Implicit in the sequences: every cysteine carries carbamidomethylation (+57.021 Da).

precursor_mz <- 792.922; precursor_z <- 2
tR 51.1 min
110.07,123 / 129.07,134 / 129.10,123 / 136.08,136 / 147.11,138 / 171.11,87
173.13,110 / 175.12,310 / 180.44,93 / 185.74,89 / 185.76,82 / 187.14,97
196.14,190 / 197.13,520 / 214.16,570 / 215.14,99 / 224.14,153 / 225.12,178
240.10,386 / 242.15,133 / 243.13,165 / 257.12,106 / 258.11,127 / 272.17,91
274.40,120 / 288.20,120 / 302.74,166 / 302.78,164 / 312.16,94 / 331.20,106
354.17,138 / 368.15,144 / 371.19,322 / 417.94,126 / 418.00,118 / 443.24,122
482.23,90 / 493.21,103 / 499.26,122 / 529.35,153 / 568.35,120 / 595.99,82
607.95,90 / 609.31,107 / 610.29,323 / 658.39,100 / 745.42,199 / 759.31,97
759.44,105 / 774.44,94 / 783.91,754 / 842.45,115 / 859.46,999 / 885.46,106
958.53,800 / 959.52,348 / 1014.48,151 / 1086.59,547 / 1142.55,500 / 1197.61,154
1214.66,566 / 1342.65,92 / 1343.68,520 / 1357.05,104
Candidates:
1. QLEQQVNSELQLR, 99%
Formula: C66H113N21O24
Calculated mass: 1583.8267 Da
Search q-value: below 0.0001
From protein: Muscle-specific protein 300 kDa (Msp300, M9MRD1)
Location: 11437-11449
Organism: Drosophila melanogaster
Observed mass: 1583.829 Da
Order not fixed by the main ion series: Q1-L2, L10-Q11
Peak annotations: 175.12 is y1, 214.16 is a2, 215.14 is LE-CO internal, 224.14 is b2-H2O, 225.12 is b2-NH3, 240.10 is EQ-H2O internal, 242.15 is b2, 243.13 is LE internal, 257.12 is QQ internal, 258.11 is EQ internal, 288.20 is y2, 354.17 is b3-NH3, 371.19 is b3, 482.23 is b4-NH3, 499.26 is b4, 529.35 is y4, 609.31 is b5-H2O, 610.29 is b5-NH3, 658.39 is y5, 745.42 is y6, 783.91 is prec-H2O++, 842.45 is y7-NH3, 859.46 is y7, 958.53 is y8, 1086.59 is y9, 1197.61 is y10-NH3, 1214.66 is y10, 1343.68 is y11

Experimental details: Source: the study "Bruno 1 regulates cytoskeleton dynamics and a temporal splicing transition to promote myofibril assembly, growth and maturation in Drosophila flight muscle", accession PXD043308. Origin (species): Drosophila melanogaster. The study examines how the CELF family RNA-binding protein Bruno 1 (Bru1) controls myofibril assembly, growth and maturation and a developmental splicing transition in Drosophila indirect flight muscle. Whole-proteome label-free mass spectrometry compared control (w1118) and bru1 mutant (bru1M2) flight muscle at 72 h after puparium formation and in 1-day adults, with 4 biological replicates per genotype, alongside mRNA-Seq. Sample conditions: material: flight muscle. Digest: trypsin. Mass spectrometer: Q Exactive HF. Fragmentation method: HCD.